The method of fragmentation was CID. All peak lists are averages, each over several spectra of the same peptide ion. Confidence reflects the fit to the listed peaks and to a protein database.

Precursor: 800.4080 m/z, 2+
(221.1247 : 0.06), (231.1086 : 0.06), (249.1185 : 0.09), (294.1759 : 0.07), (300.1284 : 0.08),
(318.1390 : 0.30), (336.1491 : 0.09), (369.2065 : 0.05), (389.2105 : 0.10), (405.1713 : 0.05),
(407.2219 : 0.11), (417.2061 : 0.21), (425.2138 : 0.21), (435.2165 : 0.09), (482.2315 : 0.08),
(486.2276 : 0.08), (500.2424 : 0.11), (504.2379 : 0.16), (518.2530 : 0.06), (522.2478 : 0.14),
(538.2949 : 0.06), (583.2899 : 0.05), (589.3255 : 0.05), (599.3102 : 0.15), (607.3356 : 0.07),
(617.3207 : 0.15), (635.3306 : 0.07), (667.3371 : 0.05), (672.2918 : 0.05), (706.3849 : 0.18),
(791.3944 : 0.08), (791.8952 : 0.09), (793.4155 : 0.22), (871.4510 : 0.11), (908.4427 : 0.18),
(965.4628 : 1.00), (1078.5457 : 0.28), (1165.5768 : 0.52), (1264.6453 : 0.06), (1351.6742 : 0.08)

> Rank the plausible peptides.
1. FTSVSIGDSPAIMFK | confident, 99%

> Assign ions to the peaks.
m/z 221.1247: a2
m/z 231.1086: b2-H2O
m/z 249.1185: b2
m/z 294.1759: y2
m/z 318.1390: b3-H2O
m/z 336.1491: b3
m/z 369.2065: int SPAI
m/z 407.2219: a4
m/z 417.2061: b4-H2O
m/z 425.2138: y3
m/z 435.2165: b4
m/z 504.2379: b5-H2O
m/z 522.2478: b5
m/z 538.2949: y4
m/z 583.2899: y11(2+)
m/z 607.3356: a6
m/z 617.3207: b6-H2O
m/z 635.3306: b6
m/z 667.3371: y13-H2O(2+)
m/z 706.3849: y6
m/z 791.3944: precursor-H2O(2+)
m/z 791.8952: precursor-H2O(2+)+i
m/z 793.4155: y7
m/z 908.4427: y8
m/z 965.4628: y9
m/z 1078.5457: y10
m/z 1165.5768: y11
m/z 1264.6453: y12
m/z 1351.6742: y13